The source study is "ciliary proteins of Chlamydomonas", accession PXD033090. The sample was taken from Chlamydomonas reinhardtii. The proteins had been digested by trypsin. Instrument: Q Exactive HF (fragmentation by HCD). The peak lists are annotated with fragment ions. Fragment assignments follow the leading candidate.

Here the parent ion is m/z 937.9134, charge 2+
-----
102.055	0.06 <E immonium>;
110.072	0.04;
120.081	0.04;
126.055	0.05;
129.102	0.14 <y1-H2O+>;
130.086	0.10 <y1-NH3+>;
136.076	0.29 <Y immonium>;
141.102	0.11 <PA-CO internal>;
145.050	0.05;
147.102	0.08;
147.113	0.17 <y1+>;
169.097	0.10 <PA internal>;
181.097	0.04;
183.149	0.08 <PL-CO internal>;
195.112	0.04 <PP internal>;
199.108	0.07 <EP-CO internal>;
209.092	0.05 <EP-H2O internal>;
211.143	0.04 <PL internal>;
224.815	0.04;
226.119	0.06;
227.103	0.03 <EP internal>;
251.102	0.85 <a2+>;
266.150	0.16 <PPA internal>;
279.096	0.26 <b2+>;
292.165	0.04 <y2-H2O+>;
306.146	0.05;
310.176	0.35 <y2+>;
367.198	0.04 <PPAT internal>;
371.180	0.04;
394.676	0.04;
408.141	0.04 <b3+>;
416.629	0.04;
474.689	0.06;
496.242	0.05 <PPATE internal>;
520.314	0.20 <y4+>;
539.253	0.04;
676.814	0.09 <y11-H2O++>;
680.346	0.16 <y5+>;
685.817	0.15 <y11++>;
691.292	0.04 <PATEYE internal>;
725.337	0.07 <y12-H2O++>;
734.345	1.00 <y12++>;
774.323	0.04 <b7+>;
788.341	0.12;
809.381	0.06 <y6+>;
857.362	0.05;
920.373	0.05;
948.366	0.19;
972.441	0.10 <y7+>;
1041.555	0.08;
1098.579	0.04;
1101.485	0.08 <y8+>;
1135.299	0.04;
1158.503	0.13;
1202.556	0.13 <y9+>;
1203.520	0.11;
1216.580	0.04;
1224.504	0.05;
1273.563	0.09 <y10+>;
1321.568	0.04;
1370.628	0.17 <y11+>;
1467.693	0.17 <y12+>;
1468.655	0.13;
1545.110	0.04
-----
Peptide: DYEPPATEYEC(+57.02)PLYK
Confidence: near certain, 99%
Alternative assignments: -
Mods: carbamidomethylation on C11
Elemental formula: C85H119N17O29S
Monoisotopic mass: 1873.8080 Da
Precursor error: +2.2 ppm
Matched intensity: 76%
Backbone bonds with an ion: 12 of 14
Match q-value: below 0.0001
Observed mass: 1873.812 Da